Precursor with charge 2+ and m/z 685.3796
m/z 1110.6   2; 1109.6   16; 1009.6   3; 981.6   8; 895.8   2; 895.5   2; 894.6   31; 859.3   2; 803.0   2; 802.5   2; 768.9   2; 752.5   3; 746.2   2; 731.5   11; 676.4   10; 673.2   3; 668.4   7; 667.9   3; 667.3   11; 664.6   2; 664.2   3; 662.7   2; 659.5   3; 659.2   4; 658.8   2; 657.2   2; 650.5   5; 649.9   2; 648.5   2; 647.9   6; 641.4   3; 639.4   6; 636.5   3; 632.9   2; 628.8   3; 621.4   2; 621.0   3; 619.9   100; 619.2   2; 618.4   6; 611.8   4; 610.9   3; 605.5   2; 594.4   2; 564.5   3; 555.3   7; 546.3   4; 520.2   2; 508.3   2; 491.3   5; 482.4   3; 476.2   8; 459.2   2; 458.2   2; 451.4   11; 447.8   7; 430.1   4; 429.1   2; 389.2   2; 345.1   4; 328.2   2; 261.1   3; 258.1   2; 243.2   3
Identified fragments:
261.1 → y2
389.2 → y3
476.2 → y4
639.4 → y5
752.5 → y6
618.4 → b3
731.5 → b4
894.6 → b5
981.6 → b6
1109.6 → b7
243.2 → y2-H2O
459.2 → y4-NH3
676.4 → prec-H2O²⁺
619.2 → b3+i
895.5 → b5+i
1110.6 → b7+i
Peptide call: (tmtpro)-LAELYSQEL, 99%
PTMs: a TMTpro tag on the N-terminus; Elemental formula: C56[13C]7H101N11[15N]2O20; Matched intensity: 31%; Bond coverage: 5 of 8; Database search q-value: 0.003; Source protein: Triosephosphate isomerase (tpiA, A0A291Q5X7); Protein positions: 203-211; Species: Streptomyces formicae; Peptide ends: one end was not made by the enzyme

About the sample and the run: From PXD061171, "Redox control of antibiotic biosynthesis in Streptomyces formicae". The biological source of the sample is Streptomyces formicae. Recorded for this sample: material: whole-cell biomass; medium: SFM agar; time: 5 days growth. The protease here was trypsin. Instrument and fragmentation method: Orbitrap Eclipse, CID. The fragment scans are low resolution (about ±0.5 m/z).